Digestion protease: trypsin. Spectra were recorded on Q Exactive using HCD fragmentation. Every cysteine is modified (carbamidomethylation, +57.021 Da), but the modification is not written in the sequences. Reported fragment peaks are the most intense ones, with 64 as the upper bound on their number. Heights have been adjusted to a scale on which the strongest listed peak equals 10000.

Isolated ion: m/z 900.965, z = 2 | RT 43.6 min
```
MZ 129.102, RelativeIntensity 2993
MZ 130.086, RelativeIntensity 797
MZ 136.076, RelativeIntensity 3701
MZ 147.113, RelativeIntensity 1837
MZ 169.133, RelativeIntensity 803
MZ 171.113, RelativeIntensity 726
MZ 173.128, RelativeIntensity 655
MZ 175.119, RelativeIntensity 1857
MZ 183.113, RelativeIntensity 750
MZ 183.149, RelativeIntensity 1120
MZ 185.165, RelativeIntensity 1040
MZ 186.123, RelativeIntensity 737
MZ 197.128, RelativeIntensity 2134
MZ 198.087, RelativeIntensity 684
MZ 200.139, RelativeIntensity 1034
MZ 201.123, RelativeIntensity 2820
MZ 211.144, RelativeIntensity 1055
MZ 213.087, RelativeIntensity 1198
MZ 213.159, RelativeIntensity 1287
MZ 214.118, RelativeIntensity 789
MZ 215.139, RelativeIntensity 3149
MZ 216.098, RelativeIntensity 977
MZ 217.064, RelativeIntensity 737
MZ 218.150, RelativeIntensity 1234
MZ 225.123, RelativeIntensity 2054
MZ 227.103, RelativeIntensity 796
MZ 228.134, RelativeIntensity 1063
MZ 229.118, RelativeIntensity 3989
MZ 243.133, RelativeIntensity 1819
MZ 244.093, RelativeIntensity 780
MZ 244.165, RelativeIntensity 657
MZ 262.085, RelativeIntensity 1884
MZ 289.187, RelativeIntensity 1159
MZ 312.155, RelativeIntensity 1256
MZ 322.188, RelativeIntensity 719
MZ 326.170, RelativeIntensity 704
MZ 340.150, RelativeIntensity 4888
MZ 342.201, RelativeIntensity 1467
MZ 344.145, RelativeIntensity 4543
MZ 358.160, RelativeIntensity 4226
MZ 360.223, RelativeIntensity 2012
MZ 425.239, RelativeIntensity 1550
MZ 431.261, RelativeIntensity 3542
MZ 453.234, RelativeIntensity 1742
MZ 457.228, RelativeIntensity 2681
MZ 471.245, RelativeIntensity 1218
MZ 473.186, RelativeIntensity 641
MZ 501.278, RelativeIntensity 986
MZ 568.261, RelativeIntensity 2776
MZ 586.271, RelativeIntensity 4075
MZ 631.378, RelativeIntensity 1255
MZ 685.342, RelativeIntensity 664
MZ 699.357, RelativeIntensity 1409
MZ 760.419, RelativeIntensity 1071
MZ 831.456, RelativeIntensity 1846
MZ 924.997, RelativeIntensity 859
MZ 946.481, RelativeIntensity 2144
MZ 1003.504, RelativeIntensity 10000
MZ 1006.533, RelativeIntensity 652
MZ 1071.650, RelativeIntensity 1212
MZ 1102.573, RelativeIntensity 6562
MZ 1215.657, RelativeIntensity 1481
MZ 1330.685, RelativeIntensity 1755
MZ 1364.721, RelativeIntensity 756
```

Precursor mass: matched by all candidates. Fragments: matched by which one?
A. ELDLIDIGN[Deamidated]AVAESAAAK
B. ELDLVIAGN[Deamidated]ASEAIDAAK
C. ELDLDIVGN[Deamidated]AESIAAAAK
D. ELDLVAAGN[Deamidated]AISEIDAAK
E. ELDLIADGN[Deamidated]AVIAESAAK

C. b and y ions matched to peaks: 10 for A, 7 for B, 18 for C, 7 for D and 7 for E.

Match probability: 0.99
What each peak is: 147.113: y1 | 218.150: y2 | 289.187: y3 | 360.223: y4 | 431.261: y5 | 631.378: y7 | 760.419: y8 | 831.456: y9 | 946.481: y10 | 1003.504: y11 | 1102.573: y12 | 1215.657: y13 | 1330.685: y14 | 243.133: b2 | 358.160: b3 | 471.245: b4 | 586.271: b5 | 699.357: b6 | 129.102: y1-H2O | 130.086: y1-NH3 | 200.139: y2-H2O | 201.123: y2-NH3 | 225.123: b2-H2O | 340.150: b3-H2O | 453.234: b4-H2O | 568.261: b5-H2O | 215.139: a2 | 185.165: int(IV-CO) | 213.159: int(IV) | 214.118: int(AAA) | 229.118: int(LD) | 244.093: int(GN[Deamidated]A) | 342.201: int(LDL) | 344.145: int(DLD) | 457.228: int(LDLD)